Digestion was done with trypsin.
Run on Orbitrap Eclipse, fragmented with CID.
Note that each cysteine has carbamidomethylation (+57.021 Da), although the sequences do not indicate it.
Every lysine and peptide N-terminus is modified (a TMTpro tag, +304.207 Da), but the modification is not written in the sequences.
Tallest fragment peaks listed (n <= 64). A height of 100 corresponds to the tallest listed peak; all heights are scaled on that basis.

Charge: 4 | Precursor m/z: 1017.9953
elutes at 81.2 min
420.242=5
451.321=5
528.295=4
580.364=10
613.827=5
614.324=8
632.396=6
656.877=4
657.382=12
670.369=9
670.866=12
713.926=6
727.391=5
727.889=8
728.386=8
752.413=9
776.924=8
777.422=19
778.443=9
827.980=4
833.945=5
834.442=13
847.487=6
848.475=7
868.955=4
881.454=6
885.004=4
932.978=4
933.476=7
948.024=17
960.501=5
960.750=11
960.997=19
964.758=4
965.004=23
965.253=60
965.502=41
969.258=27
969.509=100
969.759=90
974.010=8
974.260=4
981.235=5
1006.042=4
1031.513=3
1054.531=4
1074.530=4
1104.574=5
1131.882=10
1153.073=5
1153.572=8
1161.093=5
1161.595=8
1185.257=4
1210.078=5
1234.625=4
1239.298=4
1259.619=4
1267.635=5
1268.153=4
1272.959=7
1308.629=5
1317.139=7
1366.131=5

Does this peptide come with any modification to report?
Yes. On the peptide: phosphorylation on S14 and phosphorylation on S18.

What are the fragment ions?
y(12)-H3PO4 2+ at 948.02; y(6) 2+ at 657.38; b(10) 2+ iso1 at 670.87; y(2) at 580.36; y(8) 2+ at 778.44; b(10) 2+ at 670.37; y(4) at 752.41; b(12) 2+ at 776.92; y(15)-H3PO4 2+ iso1 at 1153.57; b(11) 2+ iso2 at 728.39; b(11) 2+ iso1 at 727.89; b(15)-H3PO4 2+ iso1 at 933.48; y(5) at 881.45; b(5) at 847.49; y(7) 2+ at 713.93; b(3) at 632.40; b(11) 2+ at 727.39; y(16)-H3PO4 2+ at 1210.08; y(1) at 451.32; b(9) 2+ at 613.83; y(15)-H3PO4 2+ at 1153.07; b(13) 2+ at 833.95; b(1) at 420.24; y(10) 2+ at 885.00; b(7) 2+ at 528.30; y(17)-H3PO4 2+ at 1259.62; y(9) 2+ at 827.98; b(15)-H3PO4 2+ at 932.98

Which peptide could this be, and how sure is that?
DVITNHAGNINVNS(ph)ENGS(ph)NVEIKEGDEK [very strong]

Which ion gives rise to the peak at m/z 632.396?
The m/z 632.396 peak is b(3), meaning the first 3 residues (DVI), charge 1+.